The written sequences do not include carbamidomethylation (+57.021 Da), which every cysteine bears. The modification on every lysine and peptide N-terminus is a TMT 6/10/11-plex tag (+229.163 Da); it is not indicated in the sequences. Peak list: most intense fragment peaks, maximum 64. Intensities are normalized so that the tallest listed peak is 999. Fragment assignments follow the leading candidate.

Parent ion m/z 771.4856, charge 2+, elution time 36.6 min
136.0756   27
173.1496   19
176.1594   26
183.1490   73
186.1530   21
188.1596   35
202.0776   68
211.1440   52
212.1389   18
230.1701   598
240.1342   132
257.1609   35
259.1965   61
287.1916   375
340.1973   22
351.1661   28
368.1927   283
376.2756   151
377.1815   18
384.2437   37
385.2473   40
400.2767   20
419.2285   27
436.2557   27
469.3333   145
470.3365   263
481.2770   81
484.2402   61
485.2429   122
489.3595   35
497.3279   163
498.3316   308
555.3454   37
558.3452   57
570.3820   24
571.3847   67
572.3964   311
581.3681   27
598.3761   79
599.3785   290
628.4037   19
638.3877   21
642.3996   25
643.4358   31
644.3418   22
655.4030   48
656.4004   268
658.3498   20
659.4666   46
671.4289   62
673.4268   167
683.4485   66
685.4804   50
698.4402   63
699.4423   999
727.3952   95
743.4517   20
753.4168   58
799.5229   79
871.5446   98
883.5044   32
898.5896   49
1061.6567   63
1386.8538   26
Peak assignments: {"230.17": "tag ion", "259.20": "a1", "287.19": "b1", "376.28": "y1", "400.28": "b2", "489.36": "y2", "558.35": "b4", "643.44": "a5", "659.47": "y4", "671.43": "b5", "871.54": "y6", "883.50": "b7"}
Top hit: GIGTIPDAVLK (85%)
Mods: only the fixed ones; Error: -1.8 ppm; Bonds covered: 7 of 10; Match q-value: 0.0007; Specificity: one end was not made by the enzyme

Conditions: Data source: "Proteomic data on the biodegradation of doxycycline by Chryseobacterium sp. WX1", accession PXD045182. Sample organism: Chryseobacterium sp. P567. Experimental condition: strain: WX1; material: cells; time: 24 h; medium: doxycycline degradation medium. Protease: trypsin. Which instrument and fragmentation? Orbitrap Exploris 480 and HCD.